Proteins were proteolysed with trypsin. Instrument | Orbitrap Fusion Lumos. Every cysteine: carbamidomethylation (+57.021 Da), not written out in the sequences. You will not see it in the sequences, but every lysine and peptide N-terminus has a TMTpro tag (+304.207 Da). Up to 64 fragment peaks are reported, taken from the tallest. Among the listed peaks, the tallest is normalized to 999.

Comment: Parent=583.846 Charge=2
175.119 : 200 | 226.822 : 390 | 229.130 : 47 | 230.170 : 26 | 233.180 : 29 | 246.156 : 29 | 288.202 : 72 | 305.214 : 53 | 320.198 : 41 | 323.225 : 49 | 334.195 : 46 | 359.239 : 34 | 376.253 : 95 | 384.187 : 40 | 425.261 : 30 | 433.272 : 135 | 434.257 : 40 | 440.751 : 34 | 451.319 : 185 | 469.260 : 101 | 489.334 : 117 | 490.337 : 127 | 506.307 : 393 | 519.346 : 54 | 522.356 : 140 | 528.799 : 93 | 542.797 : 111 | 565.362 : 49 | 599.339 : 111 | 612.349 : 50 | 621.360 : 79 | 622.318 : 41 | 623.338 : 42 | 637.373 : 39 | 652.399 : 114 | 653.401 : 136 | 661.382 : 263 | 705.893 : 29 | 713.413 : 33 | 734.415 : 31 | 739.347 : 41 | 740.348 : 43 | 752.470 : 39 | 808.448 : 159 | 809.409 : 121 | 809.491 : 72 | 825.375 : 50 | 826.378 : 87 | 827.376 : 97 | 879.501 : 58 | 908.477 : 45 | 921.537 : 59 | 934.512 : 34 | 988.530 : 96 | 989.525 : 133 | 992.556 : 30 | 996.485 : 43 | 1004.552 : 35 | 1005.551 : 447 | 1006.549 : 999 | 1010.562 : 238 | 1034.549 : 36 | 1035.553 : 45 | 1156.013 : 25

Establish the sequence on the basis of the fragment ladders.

Converting the precursor at m/z 583.846 (2+) to neutral mass gives 1165.677 Da.

y ladder from the C-terminus, baseline water + proton = 19.018:
y1 175.119: +156.101 = R
y2 246.156: +71.037 = A
y3 359.239: +113.083 = L/I
y4 506.307: +147.068 = F
y6 734.415: +228.108 = tentatively D + L/I, or E + V, or M + P, order unknown
From the last y ion to the whole peptide (MH+): 432.27 = Q with the terminal +304.21

We read the b series from the N-terminus, starting from a proton (1.007):
b1 433.272: +432.265 = Q with the terminal +304.21
b3 661.382: +228.110 = tentatively D + L/I, or E + V, or M + P, order unknown
b4 808.448: +147.066 = F
b5 921.537: +113.089 = L/I
Gap between the last b ion and the whole peptide (MH+, less water): 227.14 = tentatively A + R, or L/I + N, or Q + V, order unknown

Result: Q[228.110 Da]FLAR, incomplete where a mass is shown. Read L as L or I.

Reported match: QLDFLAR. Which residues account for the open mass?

- LD: calculated 228.111, observed 228.110
The peptide's calculated mass is 1165.678 Da.

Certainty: good
Explained peaks: y1 at 175.119 | y2-NH3 at 229.130 | y2 at 246.156 | tag ion at 305.214 | y3 at 359.239 | b1 at 433.272 | y4 at 506.307 | b3 at 661.382 | y6 at 734.415 | b4 at 808.448 | b5 at 921.537